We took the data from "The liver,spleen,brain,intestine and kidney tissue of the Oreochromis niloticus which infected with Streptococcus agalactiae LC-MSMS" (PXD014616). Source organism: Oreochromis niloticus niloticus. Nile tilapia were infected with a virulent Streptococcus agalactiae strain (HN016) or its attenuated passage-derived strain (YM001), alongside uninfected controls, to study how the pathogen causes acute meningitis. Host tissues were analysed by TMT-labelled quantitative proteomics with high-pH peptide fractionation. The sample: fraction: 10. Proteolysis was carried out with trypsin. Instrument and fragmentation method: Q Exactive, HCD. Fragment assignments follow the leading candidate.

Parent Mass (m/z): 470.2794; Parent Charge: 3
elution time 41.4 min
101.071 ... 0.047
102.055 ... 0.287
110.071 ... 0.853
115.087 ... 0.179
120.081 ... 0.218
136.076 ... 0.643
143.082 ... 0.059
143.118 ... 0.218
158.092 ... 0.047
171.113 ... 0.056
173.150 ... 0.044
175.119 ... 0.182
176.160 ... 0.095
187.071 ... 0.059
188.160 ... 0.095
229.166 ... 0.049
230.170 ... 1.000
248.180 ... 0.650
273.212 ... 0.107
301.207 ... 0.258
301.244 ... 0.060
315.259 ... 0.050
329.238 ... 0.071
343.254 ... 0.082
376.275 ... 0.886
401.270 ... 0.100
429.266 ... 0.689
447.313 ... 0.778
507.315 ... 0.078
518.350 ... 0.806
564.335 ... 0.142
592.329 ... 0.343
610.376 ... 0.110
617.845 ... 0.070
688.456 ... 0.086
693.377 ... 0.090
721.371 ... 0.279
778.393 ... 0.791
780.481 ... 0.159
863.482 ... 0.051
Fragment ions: 101.07 is imm(Q), 102.06 is imm(E), 115.09 is AA-CO internal, 136.08 is imm(Y), 143.08 is AA internal, 143.12 is GI-CO internal, 171.11 is GI internal, 187.07 is EG internal, 230.17 is cleaved tag, 273.21 is a1+, 301.21 is b1+, 376.28 is y1+, 401.27 is a2+, 429.27 is b2+, 447.31 is y2+, 518.35 is y3+, 564.34 is a3+, 592.33 is b3+, 688.46 is y5+, 693.38 is a4+, 721.37 is b4+, 778.39 is b5+
What it could be: {"(tmt)-AQYEGIAAK(tmt)": "secure"}
Precursor error: +2.6 ppm | Intensity explained: 73% | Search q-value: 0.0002 | Source protein: Desmin b (DES, A0A669CID6) | Taxon: Oreochromis niloticus